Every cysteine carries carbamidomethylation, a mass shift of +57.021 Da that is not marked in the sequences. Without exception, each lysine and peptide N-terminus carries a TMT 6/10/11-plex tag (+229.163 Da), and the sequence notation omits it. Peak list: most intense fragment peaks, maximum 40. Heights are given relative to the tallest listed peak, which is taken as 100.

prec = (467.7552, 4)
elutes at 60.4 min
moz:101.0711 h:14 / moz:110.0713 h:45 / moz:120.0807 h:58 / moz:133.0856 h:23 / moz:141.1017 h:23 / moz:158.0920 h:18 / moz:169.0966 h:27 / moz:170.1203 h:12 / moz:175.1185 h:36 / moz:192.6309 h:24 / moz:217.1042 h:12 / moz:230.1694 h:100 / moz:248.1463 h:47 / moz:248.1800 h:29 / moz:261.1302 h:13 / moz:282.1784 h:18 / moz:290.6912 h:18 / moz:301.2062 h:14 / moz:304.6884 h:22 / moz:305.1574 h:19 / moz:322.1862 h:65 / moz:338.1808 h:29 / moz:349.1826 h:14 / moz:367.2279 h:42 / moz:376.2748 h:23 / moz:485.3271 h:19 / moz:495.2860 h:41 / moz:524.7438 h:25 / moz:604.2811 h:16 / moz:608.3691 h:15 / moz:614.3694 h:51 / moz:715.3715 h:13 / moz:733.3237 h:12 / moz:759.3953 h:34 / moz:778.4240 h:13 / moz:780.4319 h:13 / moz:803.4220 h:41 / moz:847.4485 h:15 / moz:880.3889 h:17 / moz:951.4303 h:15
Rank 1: HQLVLPAFEHEYR, 0.99
Modified residues: only the fixed ones
Calculated mass: 1866.9944 Da
Bonds covered: 10 of 12
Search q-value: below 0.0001
Protein match: mRNA (2'-O-methyladenosine-N(6)-)-methyltransferase (Pcif1, P59114)
Location: 606-618
Taxon: Mus musculus
Residues whose order the peaks leave open: V4-L5, H10-E11
Annotated peaks: y1 175.1185; y2 338.1808; y4 604.2811; y5 733.3237; y6 880.3889; y7 951.4303; y8^2 524.7438; b1 367.2279; b2 495.2860; b2^2 248.1463; b3 608.3691; b3^2 304.6884; b12^2 847.4485; y1-NH3 158.0920; internal PA-CO 141.1017; internal PA 169.0966; internal LPA 282.1784; immonium Q 101.0711; immonium H 110.0713; immonium F 120.0807; tag ion 230.1694

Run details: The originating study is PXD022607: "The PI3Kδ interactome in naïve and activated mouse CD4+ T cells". Sample source (organism): Mus musculus. Sample conditions: material: CD4+ T cell blasts; extract: streptavidin affinity purification; mixed: p110δ-AviTag vs control pull-down, unstimulated vs TCR-stimulated. Digestion: trypsin. Acquisition: HCD on Q Exactive Plus.